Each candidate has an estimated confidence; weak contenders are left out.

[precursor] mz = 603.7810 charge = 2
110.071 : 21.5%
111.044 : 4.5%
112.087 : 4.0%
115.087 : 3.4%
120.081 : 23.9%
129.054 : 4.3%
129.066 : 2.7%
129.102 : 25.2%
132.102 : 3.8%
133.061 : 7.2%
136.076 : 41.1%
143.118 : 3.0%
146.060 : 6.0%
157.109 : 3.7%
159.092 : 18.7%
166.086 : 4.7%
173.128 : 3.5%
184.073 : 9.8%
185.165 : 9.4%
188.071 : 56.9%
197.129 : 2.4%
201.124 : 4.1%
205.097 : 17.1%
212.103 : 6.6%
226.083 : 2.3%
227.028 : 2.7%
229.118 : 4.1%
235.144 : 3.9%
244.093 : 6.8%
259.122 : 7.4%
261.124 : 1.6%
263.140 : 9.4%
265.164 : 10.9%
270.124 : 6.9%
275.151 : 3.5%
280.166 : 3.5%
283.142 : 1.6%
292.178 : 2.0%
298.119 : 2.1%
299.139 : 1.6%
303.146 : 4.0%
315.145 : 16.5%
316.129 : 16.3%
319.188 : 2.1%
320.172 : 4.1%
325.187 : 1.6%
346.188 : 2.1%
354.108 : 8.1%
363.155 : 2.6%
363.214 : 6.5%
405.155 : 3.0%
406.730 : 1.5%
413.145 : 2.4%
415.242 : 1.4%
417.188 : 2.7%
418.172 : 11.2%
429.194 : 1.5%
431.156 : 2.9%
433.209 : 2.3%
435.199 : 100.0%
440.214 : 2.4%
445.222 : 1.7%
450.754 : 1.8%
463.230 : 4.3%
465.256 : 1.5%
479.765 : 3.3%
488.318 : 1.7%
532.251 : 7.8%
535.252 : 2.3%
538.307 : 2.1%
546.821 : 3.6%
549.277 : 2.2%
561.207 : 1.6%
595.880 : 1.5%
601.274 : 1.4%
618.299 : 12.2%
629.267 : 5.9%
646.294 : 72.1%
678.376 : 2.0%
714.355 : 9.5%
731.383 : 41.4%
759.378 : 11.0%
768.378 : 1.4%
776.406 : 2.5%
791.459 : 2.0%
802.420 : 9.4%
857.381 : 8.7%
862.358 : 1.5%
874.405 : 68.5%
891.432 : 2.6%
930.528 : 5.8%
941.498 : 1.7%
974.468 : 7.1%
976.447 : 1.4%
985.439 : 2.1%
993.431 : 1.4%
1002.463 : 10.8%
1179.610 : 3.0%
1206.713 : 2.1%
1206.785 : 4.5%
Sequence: RYDPNIDQW
Est. probability: 0.99
Runners-up: none close
PTMs: none | Molecular formula: C54H75N15O17 | Explained intensity: 59% | Bonds covered: 7 of 8 | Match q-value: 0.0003 | From protein: Kelch-like protein 12 (KLHL12, Q53G59) | Taxon: Homo sapiens | Residues the ladder does not order: R1-Y2
Peak labels:
- immonium R-NH3, 112.087
- immonium Y, 136.076
- immonium W, 159.092
- ID-CO internal, 201.124
- y1, 205.097
- PN internal, 212.103
- ID internal, 229.118
- DQ internal, 244.093
- a2, 292.178
- b2-NH3, 303.146
- y2-H2O, 315.145
- y2-NH3, 316.129
- b2, 320.172
- PNI internal, 325.187
- b3-H2O, 417.188
- b3-NH3, 418.172
- b7-NH3^2, 429.194
- y3-NH3, 431.156
- b3, 435.199
- DPNI internal, 440.214
- b4, 532.251
- a5, 618.299
- b5-NH3, 629.267
- b5, 646.294
- a6, 731.383
- b6, 759.378
- b7-NH3, 857.381
- b7, 874.405
- a8, 974.468
- b8-NH3, 985.439
- b8, 1002.463

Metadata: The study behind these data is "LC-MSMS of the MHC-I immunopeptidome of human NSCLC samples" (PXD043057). Origin (species): Homo sapiens. Sample details: material: lung tumor tissue; clinical group: non-small cell lung carcinoma; extract: MHC class I immunoprecipitation (W6/32), eluted peptides. Enzyme field: none; sample not digested. The measurements were made on orbitrap.